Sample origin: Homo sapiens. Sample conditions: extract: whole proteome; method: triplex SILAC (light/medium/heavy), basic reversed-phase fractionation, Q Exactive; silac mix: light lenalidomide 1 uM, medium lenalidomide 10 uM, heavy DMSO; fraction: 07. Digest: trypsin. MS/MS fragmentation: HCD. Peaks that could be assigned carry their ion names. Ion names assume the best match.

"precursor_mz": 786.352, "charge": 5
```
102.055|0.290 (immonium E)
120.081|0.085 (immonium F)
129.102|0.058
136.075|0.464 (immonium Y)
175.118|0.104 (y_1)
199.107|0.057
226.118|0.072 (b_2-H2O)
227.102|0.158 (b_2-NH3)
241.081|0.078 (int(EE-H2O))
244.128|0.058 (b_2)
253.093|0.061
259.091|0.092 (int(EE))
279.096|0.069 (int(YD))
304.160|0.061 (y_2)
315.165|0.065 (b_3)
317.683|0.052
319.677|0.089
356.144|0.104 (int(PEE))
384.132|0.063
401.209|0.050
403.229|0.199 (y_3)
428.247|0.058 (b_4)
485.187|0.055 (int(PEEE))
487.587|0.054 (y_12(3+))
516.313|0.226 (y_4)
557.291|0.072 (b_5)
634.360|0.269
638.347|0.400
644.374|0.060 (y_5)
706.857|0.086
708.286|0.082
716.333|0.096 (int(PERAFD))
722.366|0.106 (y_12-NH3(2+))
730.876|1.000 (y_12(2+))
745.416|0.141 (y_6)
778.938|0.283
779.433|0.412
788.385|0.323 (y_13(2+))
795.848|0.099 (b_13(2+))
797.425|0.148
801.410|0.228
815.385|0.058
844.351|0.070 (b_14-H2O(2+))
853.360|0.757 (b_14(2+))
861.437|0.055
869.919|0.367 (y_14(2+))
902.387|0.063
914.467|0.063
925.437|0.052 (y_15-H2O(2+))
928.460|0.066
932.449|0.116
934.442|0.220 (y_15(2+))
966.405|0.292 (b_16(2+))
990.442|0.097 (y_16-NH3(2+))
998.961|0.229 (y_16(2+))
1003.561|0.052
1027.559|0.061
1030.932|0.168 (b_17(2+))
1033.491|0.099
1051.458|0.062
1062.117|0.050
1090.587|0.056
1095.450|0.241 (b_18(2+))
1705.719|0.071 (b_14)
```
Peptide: DKALEEEEDDRPYDPEEEYDPERAFDTQLVER 0.99
Modifications: none
Chemical formula: C167H247N43O67
Calculated monoisotopic mass: 3926.7242 Da
Intensity explained: 68%
Backbone bonds with an ion: 17 of 31
Protein's organism: Homo sapiens
Neutral mass: 3926.724 Da
Residues whose order the peaks leave open: D1-K2, E6-Y13, P15-E16, P21-D26